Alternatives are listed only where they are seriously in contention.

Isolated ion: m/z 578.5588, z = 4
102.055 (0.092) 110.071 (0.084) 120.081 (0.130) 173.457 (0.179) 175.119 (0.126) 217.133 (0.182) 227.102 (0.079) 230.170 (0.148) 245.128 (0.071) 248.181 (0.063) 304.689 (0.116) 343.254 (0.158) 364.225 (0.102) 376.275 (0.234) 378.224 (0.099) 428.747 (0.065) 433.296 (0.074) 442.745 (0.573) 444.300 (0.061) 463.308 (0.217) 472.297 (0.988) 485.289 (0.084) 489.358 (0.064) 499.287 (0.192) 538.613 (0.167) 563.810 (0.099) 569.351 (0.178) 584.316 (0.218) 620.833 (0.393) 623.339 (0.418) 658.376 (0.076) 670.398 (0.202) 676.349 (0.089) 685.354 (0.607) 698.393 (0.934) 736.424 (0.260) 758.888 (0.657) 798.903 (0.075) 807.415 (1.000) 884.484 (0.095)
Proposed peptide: (+229.16)-IEPEPFENC(+57.02)LLRPGSPAR
Assignment confidence: 0.99
PTMs: a TMT 6/10/11-plex tag on the N-terminus and carbamidomethylation on C9 | Theoretical neutral mass: 2310.1993 Da | Precursor error: +2.9 ppm | Intensity explained: 69% | Protein match: Glutathione synthetase (GSS, P48637) | Position in protein: 401-418 | Order not fixed by the main ion series: C9-R12, P13-A17
Interpreted peaks: 175.119 (y1); 584.316 (y6); 563.810 (y10^2); 620.833 (y11^2); 685.354 (y12^2); 758.888 (y13^2); 807.415 (y14^2); 538.613 (y14^3); 343.254 (b1); 472.297 (b2); 569.351 (b3); 698.393 (b4); 676.349 (y12-H2O^2); 798.903 (y14-NH3^2); 444.300 (a2); 670.398 (a4); 217.133 (int(PF-CO)); 227.102 (int(EP)); 245.128 (int(PF)); 102.055 (E immonium); 120.081 (F immonium); 230.170 (tag ion)

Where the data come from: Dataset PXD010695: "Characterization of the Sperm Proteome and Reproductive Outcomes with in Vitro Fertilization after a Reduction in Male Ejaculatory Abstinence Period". organism=Homo sapiens. Sample details: material: sperm from semen; clinical group: normal. The sample was digested using trypsin. Acquired on Orbitrap Fusion with HCD.